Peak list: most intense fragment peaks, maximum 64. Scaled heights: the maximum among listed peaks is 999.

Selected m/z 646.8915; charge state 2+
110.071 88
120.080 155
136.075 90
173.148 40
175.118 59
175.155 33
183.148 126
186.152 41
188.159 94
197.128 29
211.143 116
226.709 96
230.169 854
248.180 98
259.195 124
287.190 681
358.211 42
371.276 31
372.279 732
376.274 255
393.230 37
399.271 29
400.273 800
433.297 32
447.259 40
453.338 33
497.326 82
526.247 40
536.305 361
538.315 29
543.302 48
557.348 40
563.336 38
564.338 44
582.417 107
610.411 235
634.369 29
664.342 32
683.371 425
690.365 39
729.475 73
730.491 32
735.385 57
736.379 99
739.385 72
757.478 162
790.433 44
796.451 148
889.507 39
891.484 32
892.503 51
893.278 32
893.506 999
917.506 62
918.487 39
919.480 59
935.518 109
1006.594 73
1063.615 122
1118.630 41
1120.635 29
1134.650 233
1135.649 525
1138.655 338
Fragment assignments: 120.08: imm(F) | 183.15: LP-CO internal | 211.14: LP internal | 230.17: intact tag | 259.20: a1 | 287.19: b1 | 358.21: PLF internal | 372.28: a2 | 376.27: y1 | 400.27: b2 | 447.26: y5++ | 497.33: b3 | 536.31: y2 | 582.42: a4 | 610.41: b4 | 683.37: y3 | 729.48: a5 | 730.49: a5 iso1 | 757.48: b5 | 796.45: y4 | 889.51: a6 | 893.51: y5 | 917.51: b6 | 1006.59: y6
Match: (tmt)-GLPLFC(cam)K(tmt) - very high
Modified residues: a TMT 6/10/11-plex tag on the N-terminus, carbamidomethylation on C6 and a TMT 6/10/11-plex tag on K7
Molecular formula: C55[13C]8H103N11[15N]2O13S
Error: -3.4 ppm
Backbone bonds with an ion: 6 of 6
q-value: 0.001
Observed mass: 1291.768 Da

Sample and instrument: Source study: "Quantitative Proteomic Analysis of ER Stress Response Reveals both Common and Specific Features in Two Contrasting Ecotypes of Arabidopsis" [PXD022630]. Sampled organism(s): Arabidopsis thaliana. Recorded for this sample: material: whole seedlings. Protease: trypsin. Instrument: Q Exactive (fragmentation by HCD).